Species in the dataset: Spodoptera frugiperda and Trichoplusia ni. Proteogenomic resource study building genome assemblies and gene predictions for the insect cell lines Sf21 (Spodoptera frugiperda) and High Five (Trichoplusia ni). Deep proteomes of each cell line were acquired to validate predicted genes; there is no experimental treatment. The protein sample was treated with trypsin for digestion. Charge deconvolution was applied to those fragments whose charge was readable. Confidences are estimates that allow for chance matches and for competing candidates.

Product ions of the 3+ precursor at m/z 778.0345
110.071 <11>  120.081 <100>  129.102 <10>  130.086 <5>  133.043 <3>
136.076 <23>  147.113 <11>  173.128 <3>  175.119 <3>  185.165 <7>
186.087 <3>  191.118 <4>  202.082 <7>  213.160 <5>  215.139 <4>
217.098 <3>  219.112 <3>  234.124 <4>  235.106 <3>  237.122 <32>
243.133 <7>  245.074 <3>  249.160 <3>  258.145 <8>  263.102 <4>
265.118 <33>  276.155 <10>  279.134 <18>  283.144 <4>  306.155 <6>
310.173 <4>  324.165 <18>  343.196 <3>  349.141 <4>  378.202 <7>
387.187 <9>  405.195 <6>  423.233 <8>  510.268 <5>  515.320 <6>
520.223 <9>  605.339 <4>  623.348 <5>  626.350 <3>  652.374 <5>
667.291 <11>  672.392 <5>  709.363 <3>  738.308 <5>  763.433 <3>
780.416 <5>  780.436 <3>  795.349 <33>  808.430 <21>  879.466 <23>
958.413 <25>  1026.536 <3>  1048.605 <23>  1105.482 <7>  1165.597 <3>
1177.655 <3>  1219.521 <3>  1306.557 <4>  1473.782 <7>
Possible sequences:
- VSHVSLGGAAFSNFYGAFDEEK (almost certain)
Elemental formula: C106H150N26O34 | Intensity explained: 66% | Backbone bonds with an ion: 16 of 21 | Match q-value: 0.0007 | Observed mass: 2331.082 Da | Stretches of unproven order: V1-H3, G7-A9, G16-A17
Ions assigned: immonium H (110.07) | immonium F (120.08) | y1-18 (129.10) | y1-17 (130.09) | immonium Y (136.08) | y1 (147.11) | GGA internal (186.09) | AF-28 internal (191.12) | SN internal (202.08) | FS-18 internal (217.10) | AF internal (219.11) | FS internal (235.11) | DE internal (245.07) | y2-18 (258.15) | FD internal (263.10) | y2 (276.16) | b3-18 (306.16) | b3 (324.17) | y3-18 (387.19) | y3 (405.20) | b4 (423.23) | b5 (510.27) | y4 (520.22) | b6-18 (605.34) | b6 (623.35) | y5 (667.29) | a9 (780.44) | y7 (795.35) | b9 (808.43) | b10 (879.47) | y8 (958.41) | b11 (1026.54) | y9 (1105.48) | y10 (1219.52) | y11 (1306.56)